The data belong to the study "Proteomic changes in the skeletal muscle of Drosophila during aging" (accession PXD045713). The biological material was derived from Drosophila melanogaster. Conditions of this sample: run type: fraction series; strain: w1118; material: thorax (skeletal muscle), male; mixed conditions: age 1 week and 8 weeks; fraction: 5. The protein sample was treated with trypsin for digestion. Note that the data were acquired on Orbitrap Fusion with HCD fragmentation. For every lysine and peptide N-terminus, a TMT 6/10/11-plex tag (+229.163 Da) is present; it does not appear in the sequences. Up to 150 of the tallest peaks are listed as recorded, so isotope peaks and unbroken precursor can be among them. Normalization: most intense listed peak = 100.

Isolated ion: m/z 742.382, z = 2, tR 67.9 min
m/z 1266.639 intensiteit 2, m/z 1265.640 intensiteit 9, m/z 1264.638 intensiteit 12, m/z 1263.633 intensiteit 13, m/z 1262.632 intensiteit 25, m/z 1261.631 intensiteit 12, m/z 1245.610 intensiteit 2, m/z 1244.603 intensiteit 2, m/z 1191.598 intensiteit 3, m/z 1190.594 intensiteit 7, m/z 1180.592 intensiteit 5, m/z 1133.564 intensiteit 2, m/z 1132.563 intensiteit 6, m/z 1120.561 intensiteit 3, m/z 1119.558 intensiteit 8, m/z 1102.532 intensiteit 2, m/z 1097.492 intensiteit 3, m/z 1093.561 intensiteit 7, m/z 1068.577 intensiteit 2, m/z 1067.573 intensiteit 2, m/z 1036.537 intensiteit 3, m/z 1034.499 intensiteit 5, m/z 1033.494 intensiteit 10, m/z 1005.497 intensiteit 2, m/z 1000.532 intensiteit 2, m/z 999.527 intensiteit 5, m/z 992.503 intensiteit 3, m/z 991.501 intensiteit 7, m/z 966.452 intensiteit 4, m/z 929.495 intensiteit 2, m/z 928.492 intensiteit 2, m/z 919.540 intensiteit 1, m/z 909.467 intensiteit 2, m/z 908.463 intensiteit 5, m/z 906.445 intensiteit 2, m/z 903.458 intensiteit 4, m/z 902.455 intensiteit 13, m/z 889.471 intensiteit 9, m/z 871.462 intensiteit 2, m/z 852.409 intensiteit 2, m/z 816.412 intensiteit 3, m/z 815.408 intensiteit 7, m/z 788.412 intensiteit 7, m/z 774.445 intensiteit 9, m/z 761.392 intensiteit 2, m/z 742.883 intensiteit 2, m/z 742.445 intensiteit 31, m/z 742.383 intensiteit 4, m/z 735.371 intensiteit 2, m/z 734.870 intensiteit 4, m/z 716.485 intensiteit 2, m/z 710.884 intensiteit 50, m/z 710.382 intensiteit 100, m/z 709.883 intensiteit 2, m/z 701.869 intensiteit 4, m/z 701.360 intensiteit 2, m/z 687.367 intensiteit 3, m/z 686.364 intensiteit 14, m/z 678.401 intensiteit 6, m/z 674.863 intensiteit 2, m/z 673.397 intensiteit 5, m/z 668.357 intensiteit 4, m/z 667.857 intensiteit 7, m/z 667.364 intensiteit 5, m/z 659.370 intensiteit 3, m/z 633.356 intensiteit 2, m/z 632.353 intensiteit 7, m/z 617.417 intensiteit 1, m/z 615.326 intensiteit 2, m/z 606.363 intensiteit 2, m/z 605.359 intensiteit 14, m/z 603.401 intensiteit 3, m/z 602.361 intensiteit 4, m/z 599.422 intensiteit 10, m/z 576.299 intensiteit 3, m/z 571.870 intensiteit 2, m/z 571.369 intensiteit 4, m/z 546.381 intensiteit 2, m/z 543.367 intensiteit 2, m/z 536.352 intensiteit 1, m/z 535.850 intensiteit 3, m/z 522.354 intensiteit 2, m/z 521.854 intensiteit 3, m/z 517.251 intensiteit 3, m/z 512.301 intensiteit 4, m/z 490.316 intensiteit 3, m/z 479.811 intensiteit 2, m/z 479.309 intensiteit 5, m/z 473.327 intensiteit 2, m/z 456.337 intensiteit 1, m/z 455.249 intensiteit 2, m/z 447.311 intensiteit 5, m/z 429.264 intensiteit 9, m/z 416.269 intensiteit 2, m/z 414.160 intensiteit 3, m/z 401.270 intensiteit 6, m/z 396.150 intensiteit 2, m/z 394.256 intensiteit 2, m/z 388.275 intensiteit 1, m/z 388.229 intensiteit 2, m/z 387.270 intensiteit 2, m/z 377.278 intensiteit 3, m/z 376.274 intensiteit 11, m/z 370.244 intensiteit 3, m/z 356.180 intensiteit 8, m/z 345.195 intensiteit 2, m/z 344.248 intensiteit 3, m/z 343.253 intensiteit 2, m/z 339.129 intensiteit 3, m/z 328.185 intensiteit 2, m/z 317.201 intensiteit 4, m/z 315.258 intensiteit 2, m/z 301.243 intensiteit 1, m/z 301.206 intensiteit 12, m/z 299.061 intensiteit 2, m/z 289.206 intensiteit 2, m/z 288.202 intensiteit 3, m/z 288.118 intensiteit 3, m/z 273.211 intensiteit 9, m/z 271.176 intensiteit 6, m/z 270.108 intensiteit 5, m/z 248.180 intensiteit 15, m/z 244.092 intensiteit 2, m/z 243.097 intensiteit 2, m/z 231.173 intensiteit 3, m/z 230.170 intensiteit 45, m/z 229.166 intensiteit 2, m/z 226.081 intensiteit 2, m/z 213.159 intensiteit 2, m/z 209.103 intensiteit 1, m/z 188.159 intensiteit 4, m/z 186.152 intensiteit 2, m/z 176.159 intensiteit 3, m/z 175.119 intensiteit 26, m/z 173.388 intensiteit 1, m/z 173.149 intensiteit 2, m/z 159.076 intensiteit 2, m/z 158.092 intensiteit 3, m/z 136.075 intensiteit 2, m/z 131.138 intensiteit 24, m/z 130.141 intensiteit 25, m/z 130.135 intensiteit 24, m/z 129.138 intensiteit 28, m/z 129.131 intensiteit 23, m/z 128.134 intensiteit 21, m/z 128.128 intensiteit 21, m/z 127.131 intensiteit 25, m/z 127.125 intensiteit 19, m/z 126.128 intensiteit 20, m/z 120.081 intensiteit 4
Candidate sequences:
#1 AQM(+15.99)FENMVIR (0.99)
Molecular formula: C61[13C]4H107N16[15N]O18S2
Calculated mass: 1482.7526 Da
Bond coverage: 9 of 9
Protein's organism: Drosophila melanogaster
Observed mass: 1482.749 Da
Stretches of unproven order: none
Peak labels:
710.382: p-CH4SO 2+
710.884: p-CH4SO 2+ M+1
230.170: whole tag
129.138: reporter
175.119: y1
130.141: reporter
127.131: reporter
130.135: reporter
131.138: reporter
129.131: reporter
128.134: reporter
128.128: reporter
126.128: reporter
127.125: reporter
902.455: b6-CH4SO
301.206: b1
1033.494: b7-CH4SO
429.264: b2
273.211: a1
1119.558: y9-CH4SO
991.501: y8-CH4SO
788.412: b5-CH4SO
632.353: y5
401.270: a2
1132.563: b8-CH4SO
271.176: y2-NH3
1034.499: b7-CH4SO M+1
908.463: y7
742.383: p 2+
512.301: b3-CH4SO
966.452: b6
903.458: b6-CH4SO M+1
120.081: immonium F
288.202: y2
231.173: whole tag M+1
659.370: b4-CH4SO
158.092: y1-NH3
576.299: b3
1097.492: b7
370.244: y3-NH3
992.503: y8-CH4SO M+1
1120.561: y9-CH4SO M+1
742.883: p 2+ M+1
761.392: y6
1133.564: b8-CH4SO M+1
909.467: y7 M+1
387.270: y3
852.409: b5
633.356: y5 M+1
615.326: y5-NH3